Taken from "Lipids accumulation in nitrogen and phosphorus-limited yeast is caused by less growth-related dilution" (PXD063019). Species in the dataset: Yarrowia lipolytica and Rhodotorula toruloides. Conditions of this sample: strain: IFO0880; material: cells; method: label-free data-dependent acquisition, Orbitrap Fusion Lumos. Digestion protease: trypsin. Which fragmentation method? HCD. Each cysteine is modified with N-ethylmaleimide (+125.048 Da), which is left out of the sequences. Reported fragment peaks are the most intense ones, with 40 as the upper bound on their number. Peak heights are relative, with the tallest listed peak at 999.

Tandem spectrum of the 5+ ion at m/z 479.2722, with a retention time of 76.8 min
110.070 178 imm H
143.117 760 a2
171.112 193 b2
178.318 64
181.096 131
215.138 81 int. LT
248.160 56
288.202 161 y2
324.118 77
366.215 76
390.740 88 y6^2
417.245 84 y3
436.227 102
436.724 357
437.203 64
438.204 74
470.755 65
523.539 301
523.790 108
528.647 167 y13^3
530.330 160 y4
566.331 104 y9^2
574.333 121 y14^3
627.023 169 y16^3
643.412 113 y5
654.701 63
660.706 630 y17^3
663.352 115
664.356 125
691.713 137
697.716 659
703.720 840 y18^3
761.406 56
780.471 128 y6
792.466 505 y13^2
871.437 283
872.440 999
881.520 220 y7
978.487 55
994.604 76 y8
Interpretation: IGIETGTHPELIHLTHLIELR (confident)
Precursor mass error: -1.2 ppm; Explained intensity: 55%; Observed mass: 2391.325 Da; Order not fixed by the main ion series: I1-G2, G6-T7, P9-I12, L20-R21